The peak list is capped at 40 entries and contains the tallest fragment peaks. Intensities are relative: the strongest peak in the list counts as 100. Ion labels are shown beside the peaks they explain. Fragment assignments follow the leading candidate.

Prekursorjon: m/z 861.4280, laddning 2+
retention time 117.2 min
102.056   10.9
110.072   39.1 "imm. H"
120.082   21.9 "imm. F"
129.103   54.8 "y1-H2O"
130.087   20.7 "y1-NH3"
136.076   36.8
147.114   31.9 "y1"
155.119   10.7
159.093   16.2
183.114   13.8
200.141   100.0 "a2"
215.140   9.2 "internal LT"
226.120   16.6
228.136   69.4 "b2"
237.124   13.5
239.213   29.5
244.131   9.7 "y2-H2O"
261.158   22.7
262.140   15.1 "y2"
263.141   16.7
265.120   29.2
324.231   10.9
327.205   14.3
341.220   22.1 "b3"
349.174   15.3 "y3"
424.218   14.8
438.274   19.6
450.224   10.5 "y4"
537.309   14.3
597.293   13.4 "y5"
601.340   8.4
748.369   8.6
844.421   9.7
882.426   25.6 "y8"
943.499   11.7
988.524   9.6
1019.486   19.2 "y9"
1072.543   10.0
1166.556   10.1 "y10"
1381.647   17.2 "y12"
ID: NLLTNFHGLDFTSDK, fairly confident
Formula: C77H116N20O25
Monoisotopic mass: 1720.8420 Da
Precursor mass error: -0.3 ppm
Matched intensity: 59%
Cleavages seen: 10 of 14
Organism: Candida albicans
Measured neutral mass: 1720.841 Da
Order not shown by the fragments: N1-L2, T4-N5, G8-D10

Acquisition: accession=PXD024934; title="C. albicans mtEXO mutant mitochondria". In terms of species, the sample is from Candida albicans. Recorded for this sample: material: isolated mitochondria; extract: FASP trypsin digest. The protease here was trypsin. The fragmentation method was HCD, and the measurements were made on LTQ Orbitrap Elite.